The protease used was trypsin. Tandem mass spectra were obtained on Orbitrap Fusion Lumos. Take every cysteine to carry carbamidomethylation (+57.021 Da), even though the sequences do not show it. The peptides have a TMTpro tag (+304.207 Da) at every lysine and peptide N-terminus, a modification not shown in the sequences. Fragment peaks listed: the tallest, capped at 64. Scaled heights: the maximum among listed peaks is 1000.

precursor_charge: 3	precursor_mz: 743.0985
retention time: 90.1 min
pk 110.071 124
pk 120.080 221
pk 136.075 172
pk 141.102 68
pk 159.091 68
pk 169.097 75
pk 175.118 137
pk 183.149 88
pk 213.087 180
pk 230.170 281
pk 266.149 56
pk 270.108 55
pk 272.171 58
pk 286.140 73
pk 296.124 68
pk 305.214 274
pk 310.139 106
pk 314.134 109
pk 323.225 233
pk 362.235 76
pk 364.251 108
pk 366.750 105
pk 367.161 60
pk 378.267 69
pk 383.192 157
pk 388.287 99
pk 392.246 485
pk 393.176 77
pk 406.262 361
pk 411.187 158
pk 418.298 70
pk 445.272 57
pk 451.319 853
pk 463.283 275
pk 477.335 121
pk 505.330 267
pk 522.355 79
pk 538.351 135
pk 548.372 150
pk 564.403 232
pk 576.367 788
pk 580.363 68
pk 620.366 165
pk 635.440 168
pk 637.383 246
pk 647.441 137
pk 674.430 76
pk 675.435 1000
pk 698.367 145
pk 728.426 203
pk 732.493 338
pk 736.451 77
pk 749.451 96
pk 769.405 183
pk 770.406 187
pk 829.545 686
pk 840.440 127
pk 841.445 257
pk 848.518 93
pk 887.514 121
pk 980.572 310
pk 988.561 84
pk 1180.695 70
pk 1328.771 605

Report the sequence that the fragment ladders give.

The precursor at m/z 743.0985, charge 3+, has a neutral mass of 2226.274 Da.

From the C-terminus, the y series, with water plus one proton (19.018) as its origin:
y1 451.319: +432.301 = K(+304.21)
y2 564.403: +113.084 = L/I
y3 635.440: +71.037 = A
y4 732.493: +97.053 = P
y5 829.545: +97.052 = P
Subtracting the last y ion from MH+: 1397.74 = residues left unassigned

b series (read from the N-terminus; start 1.007, a proton):
b1 392.246: +391.239 = S with the terminal +304.21
b2 463.283: +71.037 = A
b3 576.367: +113.084 = L/I
b4 675.435: +99.068 = V
b6 887.514: +212.079 = tentatively D + P, order unknown
b7 988.561: +101.047 = T

Between the cleavages of b 988.561 and y 829.545, by the precursor mass: 410.18 = residues left unassigned

These steps get as far as SALV(212.079 Da)T(410.18 Da)PPALK, leaving the gaps open. Leu and Ile weigh the same, so both are written L.

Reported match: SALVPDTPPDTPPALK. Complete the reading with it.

The gap of 212.079 is PD, calculated 212.080.
The gap of 410.18 is PPDT, calculated 410.180.
The whole peptide comes to 2226.276 Da, against 2226.274 measured.

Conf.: 99%
What each peak is:
* 141.102 = int(PA-CO)
* 169.097 = int(PA)
* 213.087 = int(PD)
* 266.149 = int(PPA)
* 296.124 = int(PDT-H2O)
* 305.214 = cleaved tag
* 310.139 = int(PPD)
* 314.134 = int(PDT)
* 364.251 = a1
* 366.750 = y4++
* 392.246 = b1
* 411.187 = int(PDTP)
* 445.272 = b2-H2O
* 451.319 = y1
* 463.283 = b2
* 548.372 = a3
* 564.403 = y2
* 576.367 = b3
* 620.366 = y9++
* 635.440 = y3
* 647.441 = a4
* 675.435 = b4
* 732.493 = y4
* 829.545 = y5
* 887.514 = b6
* 988.561 = b7